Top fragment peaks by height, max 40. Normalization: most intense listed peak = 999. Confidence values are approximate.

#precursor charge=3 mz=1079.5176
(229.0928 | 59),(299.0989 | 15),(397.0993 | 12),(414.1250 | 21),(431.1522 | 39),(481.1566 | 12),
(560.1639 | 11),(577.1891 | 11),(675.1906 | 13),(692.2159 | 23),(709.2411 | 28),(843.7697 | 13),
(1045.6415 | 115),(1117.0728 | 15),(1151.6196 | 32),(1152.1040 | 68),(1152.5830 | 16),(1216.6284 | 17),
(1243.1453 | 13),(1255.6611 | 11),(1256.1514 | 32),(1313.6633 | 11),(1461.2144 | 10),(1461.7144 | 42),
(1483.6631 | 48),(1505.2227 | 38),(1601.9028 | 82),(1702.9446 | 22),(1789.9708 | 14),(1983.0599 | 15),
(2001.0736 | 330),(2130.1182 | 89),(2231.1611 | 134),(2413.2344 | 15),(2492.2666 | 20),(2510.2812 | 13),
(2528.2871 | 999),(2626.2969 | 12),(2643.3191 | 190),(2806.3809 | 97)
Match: NNSDYDPEATEPNSTPSTRDPIYLGTLLR
Probability correct: 90%
Calculated mass: 3235.5269 Da; Mass error: +1.2 ppm; Cleavages seen: 12 of 28; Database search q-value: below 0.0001; Protein: Uncharacterized protein (SMACR_06020, A0A8S8ZFK3); Organism: Sordaria macrospora; Precursor neutral mass: 3235.531 Da; Order not shown by the fragments: P7-A9, P12-N13, P16-D20, P21-R29
Peak identities:
229.0928: b2
299.0989: b3-NH3
414.1250: b4-NH3
431.1522: b4
481.1566: SDYD internal
577.1891: b5-NH3
692.2159: b6-NH3
709.2411: b6
1045.6415: y9
1313.6633: y24-NH3++
1461.2144: y26++
1601.9028: y14
1702.9446: y15
1789.9708: y16
1983.0599: y18-H2O
2001.0736: y18
2130.1182: y19
2231.1611: y20
2413.2344: y22-H2O
2510.2812: y23-H2O
2528.2871: y23
2626.2969: y24-NH3
2643.3191: y24
2806.3809: y25

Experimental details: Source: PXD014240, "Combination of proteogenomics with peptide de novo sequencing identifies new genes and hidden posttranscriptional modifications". Origin (species): Sordaria macrospora. The sample: strain: R19027 (wild type); genotype: wild type; genome: PRJNA391581; material: mycelium; time: 7 days; medium: BMM liquid medium; method: trypsin digestion, pH 8. Enzyme: trypsin.